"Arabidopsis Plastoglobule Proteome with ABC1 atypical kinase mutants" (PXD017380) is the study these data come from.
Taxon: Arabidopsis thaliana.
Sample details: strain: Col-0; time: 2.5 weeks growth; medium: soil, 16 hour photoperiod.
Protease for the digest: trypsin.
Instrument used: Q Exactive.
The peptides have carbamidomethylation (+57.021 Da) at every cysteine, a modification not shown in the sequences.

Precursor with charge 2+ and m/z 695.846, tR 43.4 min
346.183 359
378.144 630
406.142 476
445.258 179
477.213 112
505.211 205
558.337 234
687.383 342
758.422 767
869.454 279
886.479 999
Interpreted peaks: 558.337 -> y5+; 687.383 -> y6+ +E; 758.422 -> y7+ +A; 406.142 -> b4+; 378.144 -> a4+
Top candidate: M[Oxidation]SGNGVAAEARPSK
Confidence: likely, 65%
Could also be: M[Oxidation]SGNVGAAEARPSK (unlikely, 15%); another sequence or form (unlikely, 20%)
The order of two neighbouring residues is in doubt.